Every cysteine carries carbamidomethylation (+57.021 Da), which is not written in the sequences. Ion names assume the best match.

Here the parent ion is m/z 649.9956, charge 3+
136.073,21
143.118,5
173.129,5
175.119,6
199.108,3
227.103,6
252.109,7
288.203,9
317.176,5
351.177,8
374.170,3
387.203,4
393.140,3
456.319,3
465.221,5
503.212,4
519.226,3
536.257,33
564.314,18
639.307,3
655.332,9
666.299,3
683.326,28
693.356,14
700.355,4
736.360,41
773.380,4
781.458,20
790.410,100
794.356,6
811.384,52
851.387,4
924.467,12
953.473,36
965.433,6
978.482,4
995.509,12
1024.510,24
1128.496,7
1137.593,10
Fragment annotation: [(175.119, "y1 +R"), (288.203, "y2 +L"), (564.314, "y4 +FE"), (693.356, "y5 +E"), (790.410, "y6 +P"), (953.473, "y7 +Y"), (1024.510, "y8 +A"), (1137.593, "y9 +L"), (252.109, "b2 +NH"), (351.177, "b3 +V"), (465.221, "b4 +N"), (536.257, "b5 +A"), (683.326, "b6 +F"), (811.384, "b7 +Q"), (924.467, "b8 +L"), (995.509, "b9 +A"), (773.380, "y6-NH3"), (519.226, "b5-NH3"), (666.299, "b6-NH3"), (794.356, "b7-NH3"), (978.482, "b9-NH3"), (655.332, "a6"), (199.108, "int. PE-CO"), (227.103, "int. PE"), (374.170, "int. PEF"), (503.212, "int. PEFE"), (136.073, "imm. Y")]
Leading candidate: NHVNAFQLAYPEFELR 99%
Modified residues: none; Molecular formula: C90H130N24O25; Monoisotopic mass: 1946.9639 Da; Error: +0.6 ppm; Intensity explained: 80%; Protein match: DUF2156 domain-containing protein (FUT82_09750, A0A0B7GVK1); Residues: 143-158; Measured neutral mass: 1946.965 Da; Residues the ladder does not order: N1-H2, F13-E14

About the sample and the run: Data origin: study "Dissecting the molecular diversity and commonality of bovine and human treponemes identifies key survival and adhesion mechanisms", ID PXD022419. Protein cleavage by trypsin. For these measurements the instrument was Q Exactive.